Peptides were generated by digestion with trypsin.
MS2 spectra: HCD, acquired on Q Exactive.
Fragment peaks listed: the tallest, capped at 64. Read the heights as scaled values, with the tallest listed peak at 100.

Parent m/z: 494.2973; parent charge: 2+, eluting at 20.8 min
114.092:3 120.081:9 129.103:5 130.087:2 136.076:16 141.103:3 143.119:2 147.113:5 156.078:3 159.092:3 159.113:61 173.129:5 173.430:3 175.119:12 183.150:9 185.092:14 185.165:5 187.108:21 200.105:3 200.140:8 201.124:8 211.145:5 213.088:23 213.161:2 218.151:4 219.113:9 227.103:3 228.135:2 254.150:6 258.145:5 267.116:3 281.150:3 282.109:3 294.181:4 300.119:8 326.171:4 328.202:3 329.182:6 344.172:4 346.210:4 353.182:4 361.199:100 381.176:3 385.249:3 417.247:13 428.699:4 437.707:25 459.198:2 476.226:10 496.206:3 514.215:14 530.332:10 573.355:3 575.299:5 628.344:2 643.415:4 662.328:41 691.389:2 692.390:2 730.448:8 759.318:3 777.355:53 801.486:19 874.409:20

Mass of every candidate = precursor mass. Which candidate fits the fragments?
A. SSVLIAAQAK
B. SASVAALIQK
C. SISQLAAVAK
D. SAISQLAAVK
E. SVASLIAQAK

E
Ion matches (b and y): 4 for A, 2 for B, 3 for C, 1 for D and 10 for E.

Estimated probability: 99%
Peak assignments: y1-H2O = 129.103, y1-NH3 = 130.087, y1 = 147.113, a2 = 159.113, b2 = 187.108, y2-H2O = 200.140, y2-NH3 = 201.124, y2 = 218.151, b3 = 258.145, y3-H2O = 328.202, y3-NH3 = 329.182, y3 = 346.210, int. ASLI = 385.249, y4 = 417.247, y5 = 530.332, y6 = 643.415, y7 = 730.448, y8 = 801.486